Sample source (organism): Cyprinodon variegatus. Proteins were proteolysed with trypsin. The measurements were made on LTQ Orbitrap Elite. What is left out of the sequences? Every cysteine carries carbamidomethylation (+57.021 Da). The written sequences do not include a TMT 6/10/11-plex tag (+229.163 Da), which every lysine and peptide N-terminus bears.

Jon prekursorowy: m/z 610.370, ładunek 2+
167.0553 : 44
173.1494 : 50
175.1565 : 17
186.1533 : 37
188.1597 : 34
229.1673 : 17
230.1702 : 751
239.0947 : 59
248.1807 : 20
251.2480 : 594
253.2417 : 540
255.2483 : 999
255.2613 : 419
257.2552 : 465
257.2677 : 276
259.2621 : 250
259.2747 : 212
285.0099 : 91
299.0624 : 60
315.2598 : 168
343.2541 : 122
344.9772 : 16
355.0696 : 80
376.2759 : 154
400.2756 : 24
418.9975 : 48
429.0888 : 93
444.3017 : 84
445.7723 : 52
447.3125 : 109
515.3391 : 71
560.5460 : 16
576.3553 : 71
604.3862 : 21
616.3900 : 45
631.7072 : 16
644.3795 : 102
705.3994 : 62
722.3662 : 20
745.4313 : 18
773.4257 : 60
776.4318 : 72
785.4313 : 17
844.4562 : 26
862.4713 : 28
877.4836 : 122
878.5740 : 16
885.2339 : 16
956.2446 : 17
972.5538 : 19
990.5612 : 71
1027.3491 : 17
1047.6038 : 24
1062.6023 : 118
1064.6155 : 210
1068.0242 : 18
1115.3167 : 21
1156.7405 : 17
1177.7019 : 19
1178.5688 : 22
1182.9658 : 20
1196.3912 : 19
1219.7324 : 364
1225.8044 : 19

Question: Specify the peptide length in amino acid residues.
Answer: 7 amino acid residues.

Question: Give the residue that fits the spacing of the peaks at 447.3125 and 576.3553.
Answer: The gap is 129.0428, which matches glutamate (E), residue mass 129.0426.

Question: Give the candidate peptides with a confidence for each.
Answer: ITAEEAK (prob. 99%)

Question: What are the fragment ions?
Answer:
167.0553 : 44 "?"
173.1494 : 50 "?"
175.1565 : 17 "?"
186.1533 : 37 "?"
188.1597 : 34 "?"
229.1673 : 17 "?"
230.1702 : 751 "intact tag"
239.0947 : 59 "?"
248.1807 : 20 "?"
251.2480 : 594 "?"
253.2417 : 540 "?"
255.2483 : 999 "?"
255.2613 : 419 "?"
257.2552 : 465 "?"
257.2677 : 276 "?"
259.2621 : 250 "?"
259.2747 : 212 "?"
285.0099 : 91 "?"
299.0624 : 60 "?"
315.2598 : 168 "a1"
343.2541 : 122 "b1"
344.9772 : 16 "?"
355.0696 : 80 "?"
376.2759 : 154 "y1"
400.2756 : 24 "?"
418.9975 : 48 "?"
429.0888 : 93 "?"
444.3017 : 84 "b2"
445.7723 : 52 "?"
447.3125 : 109 "y2"
515.3391 : 71 "b3"
560.5460 : 16 "?"
576.3553 : 71 "y3"
604.3862 : 21 "?"
616.3900 : 45 "a4"
631.7072 : 16 "?"
644.3795 : 102 "b4"
705.3994 : 62 "y4"
722.3662 : 20 "?"
745.4313 : 18 "a5"
773.4257 : 60 "b5"
776.4318 : 72 "y5"
785.4313 : 17 "?"
844.4562 : 26 "b6"
862.4713 : 28 "?"
877.4836 : 122 "y6"
878.5740 : 16 "?"
885.2339 : 16 "?"
956.2446 : 17 "?"
972.5538 : 19 "?"
990.5612 : 71 "?"
1027.3491 : 17 "?"
1047.6038 : 24 "?"
1062.6023 : 118 "?"
1064.6155 : 210 "?"
1068.0242 : 18 "?"
1115.3167 : 21 "?"
1156.7405 : 17 "?"
1177.7019 : 19 "?"
1178.5688 : 22 "?"
1182.9658 : 20 "?"
1196.3912 : 19 "?"
1219.7324 : 364 "precursor"
1225.8044 : 19 "?"

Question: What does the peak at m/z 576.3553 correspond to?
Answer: m/z 576.3553 is y3: the last 3 residues (EAK), charge 1+.

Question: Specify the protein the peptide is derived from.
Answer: 40S ribosomal protein S4 (A0A3Q2CY09), residues 114 to 120.

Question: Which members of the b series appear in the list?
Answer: b1, b2, b3, b4, b5 and b6.